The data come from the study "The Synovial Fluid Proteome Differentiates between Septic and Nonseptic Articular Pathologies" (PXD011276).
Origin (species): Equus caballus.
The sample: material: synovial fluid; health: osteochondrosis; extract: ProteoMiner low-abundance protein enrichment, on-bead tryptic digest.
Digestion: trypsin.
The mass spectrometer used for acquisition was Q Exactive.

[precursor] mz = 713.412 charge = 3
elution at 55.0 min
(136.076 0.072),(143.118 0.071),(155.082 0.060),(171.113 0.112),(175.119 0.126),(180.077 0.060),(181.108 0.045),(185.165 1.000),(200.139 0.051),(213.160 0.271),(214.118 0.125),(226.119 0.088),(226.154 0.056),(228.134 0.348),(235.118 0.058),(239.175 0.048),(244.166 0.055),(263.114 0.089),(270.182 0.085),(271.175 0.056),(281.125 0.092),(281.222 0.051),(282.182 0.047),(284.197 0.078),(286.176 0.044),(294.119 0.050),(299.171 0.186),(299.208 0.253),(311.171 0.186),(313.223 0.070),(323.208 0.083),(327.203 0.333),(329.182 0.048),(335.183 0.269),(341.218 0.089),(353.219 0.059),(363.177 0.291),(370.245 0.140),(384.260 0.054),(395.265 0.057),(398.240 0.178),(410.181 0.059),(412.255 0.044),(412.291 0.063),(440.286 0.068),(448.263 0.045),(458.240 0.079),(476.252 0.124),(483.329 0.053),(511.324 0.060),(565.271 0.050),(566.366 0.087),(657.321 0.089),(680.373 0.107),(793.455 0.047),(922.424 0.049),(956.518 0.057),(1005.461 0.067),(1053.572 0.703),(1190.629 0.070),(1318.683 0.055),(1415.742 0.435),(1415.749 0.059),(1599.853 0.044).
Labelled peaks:
- 175.119: y(1)
- 680.373: y(6)
- 793.455: y(7)
- 956.518: y(8)
- 1053.572: y(9)
- 1190.629: y(10)
- 1318.683: y(12)
- 1415.742: y(13)
- 1599.853: y(15)
- 213.160: b(2)
- 270.182: b(3)
- 327.203: b(4)
- 440.286: b(5)
- 185.165: a(2)
- 299.208: a(4)
- 412.291: a(5)
- 143.118: int(GL-CO)
- 155.082: int(PG)
- 171.113: int(GL)
- 214.118: int(VGG)
- 226.119: int(PGA)
- 228.134: int(GGL)
- 235.118: int(HP)
- 282.182: int(ALP)
- 284.197: int(LVA)
- 341.218: int(GLVA)
- 363.177: int(PGAH)
- 136.076: imm Y
Interpretation: IVGGLVALPGAHPYIAALYSR
Confidence in the match: near certain, 99%
Mods: none; Elemental formula: C101H160N26O25; Calculated monoisotopic mass: 2137.2048 Da; Protein match: Coagulation factor XII (F12, F7DGR1); Protein positions: 371-391; Measured neutral mass: 2137.214 Da; Stretches of unproven order: I1-V2, A7-L8, G10-A11, A16-S20